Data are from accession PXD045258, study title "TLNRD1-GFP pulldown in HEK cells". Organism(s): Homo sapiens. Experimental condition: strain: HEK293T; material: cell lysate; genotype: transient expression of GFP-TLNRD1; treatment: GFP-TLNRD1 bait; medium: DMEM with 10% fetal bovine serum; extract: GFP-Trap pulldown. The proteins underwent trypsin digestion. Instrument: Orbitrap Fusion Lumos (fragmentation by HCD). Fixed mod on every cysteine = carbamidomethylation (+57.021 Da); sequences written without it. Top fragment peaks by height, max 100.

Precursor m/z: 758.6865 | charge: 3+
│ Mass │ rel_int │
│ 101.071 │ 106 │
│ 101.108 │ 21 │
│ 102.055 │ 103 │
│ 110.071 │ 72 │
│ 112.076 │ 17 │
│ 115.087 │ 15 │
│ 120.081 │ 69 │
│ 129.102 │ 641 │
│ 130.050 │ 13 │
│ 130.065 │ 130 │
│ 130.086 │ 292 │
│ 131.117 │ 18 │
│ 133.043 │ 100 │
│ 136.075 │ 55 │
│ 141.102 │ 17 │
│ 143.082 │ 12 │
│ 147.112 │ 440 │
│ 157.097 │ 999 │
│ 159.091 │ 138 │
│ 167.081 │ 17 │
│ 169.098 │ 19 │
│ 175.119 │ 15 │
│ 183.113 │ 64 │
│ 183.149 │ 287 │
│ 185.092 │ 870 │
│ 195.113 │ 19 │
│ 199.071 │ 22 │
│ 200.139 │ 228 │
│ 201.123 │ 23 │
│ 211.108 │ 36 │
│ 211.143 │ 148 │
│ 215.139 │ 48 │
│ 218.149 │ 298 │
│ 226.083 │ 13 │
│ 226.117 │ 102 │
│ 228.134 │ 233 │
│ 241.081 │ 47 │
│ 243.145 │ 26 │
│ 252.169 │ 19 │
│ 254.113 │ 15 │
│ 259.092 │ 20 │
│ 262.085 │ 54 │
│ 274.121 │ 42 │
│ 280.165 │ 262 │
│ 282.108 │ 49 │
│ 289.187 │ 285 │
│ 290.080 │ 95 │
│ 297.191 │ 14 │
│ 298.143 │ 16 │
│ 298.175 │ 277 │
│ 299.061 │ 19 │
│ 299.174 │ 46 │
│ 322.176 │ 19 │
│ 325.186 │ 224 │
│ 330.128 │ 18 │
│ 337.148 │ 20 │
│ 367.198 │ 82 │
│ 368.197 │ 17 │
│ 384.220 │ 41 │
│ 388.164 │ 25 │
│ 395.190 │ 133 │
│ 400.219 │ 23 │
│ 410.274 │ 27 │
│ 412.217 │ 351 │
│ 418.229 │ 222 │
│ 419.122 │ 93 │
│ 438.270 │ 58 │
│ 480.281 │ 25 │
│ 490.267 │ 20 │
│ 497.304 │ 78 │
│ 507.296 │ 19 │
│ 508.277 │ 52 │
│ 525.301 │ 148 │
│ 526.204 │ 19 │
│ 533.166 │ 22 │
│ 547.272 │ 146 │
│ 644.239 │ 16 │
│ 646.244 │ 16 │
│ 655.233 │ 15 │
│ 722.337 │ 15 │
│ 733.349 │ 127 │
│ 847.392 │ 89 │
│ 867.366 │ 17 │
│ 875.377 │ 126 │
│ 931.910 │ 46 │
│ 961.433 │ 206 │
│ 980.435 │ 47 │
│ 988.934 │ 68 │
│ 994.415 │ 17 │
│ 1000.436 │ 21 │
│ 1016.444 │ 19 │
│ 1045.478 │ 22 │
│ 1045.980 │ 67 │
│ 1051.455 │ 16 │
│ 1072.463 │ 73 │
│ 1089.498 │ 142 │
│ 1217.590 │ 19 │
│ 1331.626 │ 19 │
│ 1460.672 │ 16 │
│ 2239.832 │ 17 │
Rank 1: SPLNICEENKQNNWEEAAK, probability 0.99
PTMs: only the fixed ones
Formula: C95H148N28O35S
Calculated mass: 2273.0383 Da
Matched intensity: 86%
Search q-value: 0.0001
Neutral mass: 2273.038 Da
Order not fixed by the main ion series: S1-P2, C6-E7
Marked peaks:
y1+: 147.112
y2+: 218.149
y3+: 289.187
y4+: 418.229
y5+: 547.272
y6+: 733.349
y7+: 847.392
y8+: 961.433
y9+: 1089.498
y10+: 1217.590
y11+: 1331.626
y12+: 1460.672
y14++: 875.377
y15++: 931.910
y16++: 988.934
y17++: 1045.478
b2+: 185.092
b3+: 298.175
b4+: 412.217
b5+: 525.301
y1-H2O+: 129.102
y1-NH3+: 130.086
y2-H2O+: 200.139
y2-NH3+: 201.123
y4-H2O+: 400.219
y9-NH3+: 1072.463
y16-NH3++: 980.435
b2-H2O+: 167.081
b3-H2O+: 280.165
b4-NH3+: 395.190
b5-H2O+: 507.296
b5-NH3+: 508.277
a2+: 157.097
a5+: 497.304
int AA-CO: 115.087
int AA: 143.082
int PL-CO: 183.149
int PL: 211.143
int LN: 228.134
int EE-H2O: 241.081
int NK: 243.145
int EE: 259.092
int CE-CO: 262.085
int IC: 274.121
int CE: 290.080
int PLN: 325.186
int EEA: 330.128
int NIC: 388.164
int CEE: 419.122
int PLNI: 438.270
int CEEN: 533.166
Q immonium: 101.071
K immonium: 101.108
E immonium: 102.055
C(cam) immonium: 133.043
W immonium: 159.091